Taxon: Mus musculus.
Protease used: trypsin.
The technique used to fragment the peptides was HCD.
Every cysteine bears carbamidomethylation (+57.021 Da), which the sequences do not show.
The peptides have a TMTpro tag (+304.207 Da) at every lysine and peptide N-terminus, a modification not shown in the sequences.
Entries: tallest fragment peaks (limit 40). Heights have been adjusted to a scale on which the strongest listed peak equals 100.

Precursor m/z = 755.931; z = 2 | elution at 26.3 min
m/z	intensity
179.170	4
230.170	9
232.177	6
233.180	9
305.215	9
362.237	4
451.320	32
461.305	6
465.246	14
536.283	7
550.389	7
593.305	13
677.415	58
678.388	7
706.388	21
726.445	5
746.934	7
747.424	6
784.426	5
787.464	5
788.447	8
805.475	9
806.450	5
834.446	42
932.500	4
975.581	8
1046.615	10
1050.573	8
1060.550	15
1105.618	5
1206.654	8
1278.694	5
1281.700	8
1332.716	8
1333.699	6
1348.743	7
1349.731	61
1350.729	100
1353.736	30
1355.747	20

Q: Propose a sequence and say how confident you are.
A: CAGIQPEK [secure, 99%]

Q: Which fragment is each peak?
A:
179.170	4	n/a
230.170	9	n/a
232.177	6	n/a
233.180	9	n/a
305.215	9	cleaved tag
362.237	4	n/a
451.320	32	y1
461.305	6	n/a
465.246	14	b1
536.283	7	b2
550.389	7	n/a
593.305	13	b3
677.415	58	y3
678.388	7	n/a
706.388	21	b4
726.445	5	n/a
746.934	7	n/a
747.424	6	p-17^2
784.426	5	n/a
787.464	5	y4-18
788.447	8	y4-17
805.475	9	y4
806.450	5	a5
834.446	42	b5
932.500	4	n/a
975.581	8	y6
1046.615	10	y7
1050.573	8	n/a
1060.550	15	b7
1105.618	5	n/a
1206.654	8	n/a
1278.694	5	n/a
1281.700	8	n/a
1332.716	8	n/a
1333.699	6	n/a
1348.743	7	n/a
1349.731	61	n/a
1350.729	100	n/a
1353.736	30	n/a
1355.747	20	n/a

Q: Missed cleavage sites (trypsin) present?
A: No missed cleavages.

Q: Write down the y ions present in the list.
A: y1, y3, y4, y6 and y7.

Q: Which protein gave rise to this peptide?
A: NAD-dependent malic enzyme, mitochondrial (Me2, Q99KE1), residues 190 to 197.